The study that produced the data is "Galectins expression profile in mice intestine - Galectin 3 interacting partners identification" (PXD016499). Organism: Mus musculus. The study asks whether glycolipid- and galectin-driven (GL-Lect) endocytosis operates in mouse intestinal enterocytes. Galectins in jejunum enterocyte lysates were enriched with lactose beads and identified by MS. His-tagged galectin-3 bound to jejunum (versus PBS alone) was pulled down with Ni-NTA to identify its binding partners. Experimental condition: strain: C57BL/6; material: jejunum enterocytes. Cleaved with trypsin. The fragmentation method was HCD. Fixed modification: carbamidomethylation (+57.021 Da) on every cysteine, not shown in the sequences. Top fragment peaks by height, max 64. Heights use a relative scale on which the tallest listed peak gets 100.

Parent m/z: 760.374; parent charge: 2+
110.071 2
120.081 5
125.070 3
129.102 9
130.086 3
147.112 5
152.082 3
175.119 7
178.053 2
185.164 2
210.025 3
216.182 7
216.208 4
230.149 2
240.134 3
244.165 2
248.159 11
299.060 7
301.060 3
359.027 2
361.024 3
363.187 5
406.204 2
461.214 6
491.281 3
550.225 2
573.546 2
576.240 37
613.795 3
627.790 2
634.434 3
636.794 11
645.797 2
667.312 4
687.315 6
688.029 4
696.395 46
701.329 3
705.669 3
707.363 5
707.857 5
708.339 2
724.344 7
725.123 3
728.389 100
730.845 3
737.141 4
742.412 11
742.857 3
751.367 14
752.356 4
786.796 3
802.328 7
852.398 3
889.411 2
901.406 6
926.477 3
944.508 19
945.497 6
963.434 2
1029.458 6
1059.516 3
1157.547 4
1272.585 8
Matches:
1. (+26)-RYDDPEVQKDTK: uncertain
Peak identities: {"y1-H2O": 129.102, "y1-NH3": 130.086, "y1": 147.112, "y2-H2O": 230.149, "y2": 248.159, "y3": 363.187, "b3": 461.214, "y4": 491.281, "b4": 576.240, "b10-H2O++": 627.790, "b10++": 636.794, "b11++": 687.315, "p-H2O++": 751.367, "b6": 802.328, "b7": 901.406, "y8-H2O": 926.477, "y8": 944.508, "b8": 1029.458, "y9": 1059.516, "b9": 1157.547, "b10": 1272.585}